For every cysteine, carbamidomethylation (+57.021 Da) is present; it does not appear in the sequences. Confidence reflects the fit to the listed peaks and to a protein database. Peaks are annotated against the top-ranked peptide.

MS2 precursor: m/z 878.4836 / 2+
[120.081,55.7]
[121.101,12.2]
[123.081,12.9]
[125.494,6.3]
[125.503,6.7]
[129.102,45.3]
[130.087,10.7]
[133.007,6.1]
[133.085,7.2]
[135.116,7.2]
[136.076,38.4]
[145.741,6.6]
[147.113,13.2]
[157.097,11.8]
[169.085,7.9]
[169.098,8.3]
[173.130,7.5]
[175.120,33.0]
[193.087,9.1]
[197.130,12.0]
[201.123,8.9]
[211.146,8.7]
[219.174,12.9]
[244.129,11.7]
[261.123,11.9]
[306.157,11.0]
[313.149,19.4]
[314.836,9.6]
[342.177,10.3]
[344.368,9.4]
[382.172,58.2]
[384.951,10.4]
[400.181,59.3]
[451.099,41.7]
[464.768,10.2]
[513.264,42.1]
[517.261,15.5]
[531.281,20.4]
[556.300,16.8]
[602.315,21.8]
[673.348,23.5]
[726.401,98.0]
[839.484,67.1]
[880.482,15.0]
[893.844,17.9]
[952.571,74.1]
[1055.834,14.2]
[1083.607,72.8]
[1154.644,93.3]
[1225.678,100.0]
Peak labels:
175.120	y1
306.157	y2
556.300	y4
726.401	y6
839.484	y7
952.571	y8
1083.607	y9
1154.644	y10
1225.678	y11
157.097	b1
244.129	b2
531.281	b5
602.315	b6
673.348	b7
313.149	b3-H2O
400.181	b4-H2O
513.264	b5-H2O
129.102	a1
201.123	int. SL
Suggested sequence: [Carbamyl]-LSSSLAAMLIGILHMR (confidence 99%)
Calculated monoisotopic mass: 1754.9535 Da
Explained intensity: 64%
Cleavages seen: 11 of 15
From protein: Testis-expressed protein 10 (TEX10, Q9NXF1)

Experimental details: The sample originates from Homo sapiens. Sample conditions: run type: fraction series; strain: HEK293; material: cells; dose: 1 mg peptide; fraction: 06. Proteolytic enzyme: trypsin. Frag. method: HCD.